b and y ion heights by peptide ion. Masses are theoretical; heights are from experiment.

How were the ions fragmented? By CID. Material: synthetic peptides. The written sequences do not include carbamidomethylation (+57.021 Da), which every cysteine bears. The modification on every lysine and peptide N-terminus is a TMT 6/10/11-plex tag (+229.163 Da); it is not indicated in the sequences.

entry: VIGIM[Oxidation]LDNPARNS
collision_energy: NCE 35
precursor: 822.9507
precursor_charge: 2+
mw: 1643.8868
peaks:
  329.239: 14  # b1
  376.194: 2  # y3
  442.323: 13  # b2
  443.723: 2  # y8++
  499.344: 9  # b3
  544.284: 9  # y5
  612.428: 20  # b4
  658.327: 100  # y6
  658.835: 22  # y12++
  713.408: 14  # b11++
  759.464: 7  # b5
  770.429: 27  # b12++
  773.354: 8  # y7
  872.548: 3  # b6
  886.438: 4  # y8
  987.575: 52  # b7
  1033.473: 5  # y9
  1101.618: 9  # b8
  1146.557: 2  # y10
  1203.579: 11  # y11
  1269.707: 1  # b10
  1316.663: 12  # y12
  1425.809: 3  # b11

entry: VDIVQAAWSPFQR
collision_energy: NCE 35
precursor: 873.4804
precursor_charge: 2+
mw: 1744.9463
peaks:
  329.239: 15  # b1
  444.266: 100  # b2
  547.299: 28  # y4
  557.350: 44  # b3
  634.331: 37  # y5
  656.418: 39  # b4
  784.477: 45  # b5
  820.410: 33  # y6
  855.514: 37  # b6
  891.447: 33  # y7
  926.551: 53  # b7
  962.484: 38  # y8
  1090.543: 46  # y9
  1112.630: 27  # b8
  1189.611: 47  # y10
  1199.662: 34  # b9
  1302.695: 70  # y11
  1417.722: 41  # y12
  1443.783: 2  # b11
  1571.842: 8  # b12

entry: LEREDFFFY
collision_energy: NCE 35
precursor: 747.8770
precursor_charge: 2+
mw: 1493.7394
peaks:
  329.150: 8  # y2
  343.254: 4  # b1
  379.224: 3  # b4++
  436.737: 70  # b5++
  472.297: 7  # b2
  510.272: 10  # b6++
  583.806: 46  # b7++
  623.286: 1  # y4
  628.398: 6  # b3
  657.340: 100  # b8++
  738.313: 13  # y5
  757.441: 1  # b4
  872.468: 10  # b5
  1019.536: 6  # b6
  1023.457: 6  # y7
  1152.500: 4  # y8
  1166.604: 16  # b7
  1313.673: 3  # b8

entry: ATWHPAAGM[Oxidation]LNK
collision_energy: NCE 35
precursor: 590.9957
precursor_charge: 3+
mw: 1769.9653
peaks:
  363.200: 22  # b4++
  375.723: 1  # y4++
  376.276: 9  # y1
  402.255: 3  # b2
  411.727: 8  # b5++
  439.752: 3  # y6++
  447.245: 27  # b6++
  475.271: 1  # y7++
  482.764: 26  # b7++
  490.319: 24  # y2
  511.274: 14  # b8++
  523.797: 100  # y8++
  584.792: 10  # b9++
  603.403: 17  # y3
  641.334: 15  # b10++
  698.356: 10  # b11++
  725.393: 69  # b4
  750.438: 5  # y4
  807.460: 23  # y5
  878.497: 14  # y6
  949.534: 3  # y7
  1046.587: 4  # y8

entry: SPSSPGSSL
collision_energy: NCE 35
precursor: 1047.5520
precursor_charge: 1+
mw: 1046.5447
peaks:
  317.202: 11  # b1
  363.187: 1  # y4
  414.255: 2  # b2
  460.240: 55  # y5
  501.287: 19  # b3
  547.272: 13  # y6
  588.319: 87  # b4
  685.372: 2  # b5
  731.357: 100  # y8
  742.393: 17  # b6
  829.425: 41  # b7
  916.457: 50  # b8

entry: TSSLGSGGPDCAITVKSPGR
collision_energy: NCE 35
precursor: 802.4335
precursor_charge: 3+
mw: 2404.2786
peaks:
  329.193: 4  # y3
  331.218: 5  # b1
  387.245: 3  # y5++
  416.225: 9  # y4
  418.250: 6  # b2
  436.779: 4  # y6++
  487.303: 11  # y7++
  505.282: 11  # b3
  543.845: 7  # y8++
  579.364: 7  # y9++
  618.366: 17  # b4
  659.379: 100  # y10++
  675.387: 16  # b5
  716.893: 4  # y11++
  762.419: 15  # b6
  765.419: 13  # y12++
  773.483: 20  # y5
  793.930: 11  # y13++
  819.441: 12  # b7
  822.440: 13  # y14++
  865.956: 5  # y15++
  872.552: 9  # y6
  876.462: 20  # b8
  894.467: 26  # y16++
  951.009: 14  # y17++
  973.515: 30  # b9
  994.525: 11  # y18++
  995.538: 21  # b16++
  1038.041: 21  # y19++
  1039.054: 18  # b17++
  1086.683: 9  # y8
  1087.580: 7  # b18++
  1088.542: 64  # b10
  1116.091: 17  # b19++
  1157.720: 5  # y9
  1248.573: 3  # b11
  1317.751: 4  # y10
  1319.610: 6  # b12
  1432.694: 3  # b13
  1632.810: 2  # b15

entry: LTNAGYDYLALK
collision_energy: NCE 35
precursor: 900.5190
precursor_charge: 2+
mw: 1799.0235
peaks:
  343.254: 19  # b1
  376.276: 40  # y1
  444.302: 12  # b2
  489.360: 32  # y2
  557.821: 1  # y7++
  558.345: 26  # b3
  560.397: 39  # y3
  629.382: 25  # b4
  673.481: 17  # y4
  678.872: 2  # y10++
  686.403: 17  # b5
  836.544: 95  # y5
  849.467: 15  # b6
  951.571: 19  # y6
  964.494: 100  # b7
  1114.635: 9  # y7
  1127.557: 21  # b8
  1171.656: 31  # y8
  1240.641: 26  # b9
  1242.693: 21  # y9
  1311.678: 28  # b10
  1356.736: 14  # y10
  1424.762: 21  # b11
  1457.784: 27  # y11

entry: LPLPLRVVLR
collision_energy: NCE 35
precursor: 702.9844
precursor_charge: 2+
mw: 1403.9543
peaks:
  343.254: 100  # b1
  426.793: 3  # y7++
  440.307: 3  # b2
  460.318: 6  # b6++
  486.340: 9  # y4
  509.852: 3  # b7++
  531.861: 50  # y9++
  553.391: 19  # b3
  559.387: 12  # b8++
  615.929: 22  # b9++
  642.441: 3  # y5
  763.528: 3  # b5
  852.578: 9  # y7
  919.629: 6  # b6
  1062.715: 84  # y9
  1117.766: 6  # b8
  1230.850: 62  # b9